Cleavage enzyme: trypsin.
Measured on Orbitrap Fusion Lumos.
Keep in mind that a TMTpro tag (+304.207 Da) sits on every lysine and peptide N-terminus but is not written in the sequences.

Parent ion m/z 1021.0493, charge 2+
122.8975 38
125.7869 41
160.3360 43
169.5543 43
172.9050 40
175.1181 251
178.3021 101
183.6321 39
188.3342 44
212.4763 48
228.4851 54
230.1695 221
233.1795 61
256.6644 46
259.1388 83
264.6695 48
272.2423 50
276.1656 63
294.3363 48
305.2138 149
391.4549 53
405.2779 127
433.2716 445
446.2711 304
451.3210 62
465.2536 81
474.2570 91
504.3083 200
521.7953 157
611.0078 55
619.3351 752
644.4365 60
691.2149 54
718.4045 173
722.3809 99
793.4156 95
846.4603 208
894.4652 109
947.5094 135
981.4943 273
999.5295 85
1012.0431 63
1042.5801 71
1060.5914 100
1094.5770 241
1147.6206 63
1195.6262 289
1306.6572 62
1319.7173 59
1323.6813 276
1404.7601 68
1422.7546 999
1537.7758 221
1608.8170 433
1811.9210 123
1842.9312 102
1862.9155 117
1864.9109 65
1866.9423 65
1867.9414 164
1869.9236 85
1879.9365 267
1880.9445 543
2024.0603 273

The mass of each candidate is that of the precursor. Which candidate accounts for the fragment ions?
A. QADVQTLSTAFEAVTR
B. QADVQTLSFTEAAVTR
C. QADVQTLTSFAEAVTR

Choose A, QADVQTLSTAFEAVTR. Series b and y, matched ions: 22 for A, 20 for B and 19 for C.

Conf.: 99%
Peak identities: {"175.12": "y1", "276.17": "y2", "446.27": "y4", "722.38": "y6", "793.42": "y7", "894.47": "y8", "981.49": "y9", "1094.58": "y10", "1195.63": "y11", "1323.68": "y12", "1422.75": "y13", "1537.78": "y14", "1608.82": "y15", "433.27": "b1", "504.31": "b2", "619.34": "b3", "718.40": "b4", "846.46": "b5", "947.51": "b6", "1060.59": "b7", "1147.62": "b8", "1319.72": "b10", "259.14": "y2-NH3", "1306.66": "y12-NH3", "1042.58": "b7-H2O", "405.28": "a1", "1012.04": "precursor-H2O++", "305.21": "intact tag"}